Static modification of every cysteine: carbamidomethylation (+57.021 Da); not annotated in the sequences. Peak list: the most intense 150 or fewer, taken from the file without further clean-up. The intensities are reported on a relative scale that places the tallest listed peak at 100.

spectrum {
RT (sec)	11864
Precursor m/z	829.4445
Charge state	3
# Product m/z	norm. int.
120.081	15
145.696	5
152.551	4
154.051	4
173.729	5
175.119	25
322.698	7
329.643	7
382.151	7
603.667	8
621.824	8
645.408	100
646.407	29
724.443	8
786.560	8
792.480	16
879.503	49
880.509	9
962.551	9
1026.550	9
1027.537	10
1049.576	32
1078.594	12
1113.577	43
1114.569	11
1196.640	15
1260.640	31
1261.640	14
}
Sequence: LGLANGVVSAGSSIFSM[+15.9949]SFPFLIR [0.90]
Modified residues: oxidation on M17 | Monoisotopic mass: 2485.3039 Da | Precursor error: +3.1 ppm | Matched intensity: 81% | Cleavages seen: 8 of 23 | Protein: Monocarboxylate transporter 8 (SLC16A2, P36021) | Position in protein: 228-251 | Protein's organism: Homo sapiens | Precursor neutral mass: 2485.312 Da
Identified fragments:
175.12 y1
645.41 y5
792.48 y6
879.50 y7
1260.64 y10
724.44 b8
1026.55 b12
1113.58 b13
1049.58 y9-CH4SO
1196.64 y10-CH4SO
621.82 y10-H2O^2+
120.08 imm F
646.41 y5 iso1
880.51 y7 iso1
1261.64 y10 iso1

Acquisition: Organism(s): Homo sapiens. Recorded for this sample: run type: fraction series; strain: HEK293; material: cells; dose: 250 µg peptide; fraction: 06. Protein digestion was performed with trypsin. The experiment used HCD for fragmentation.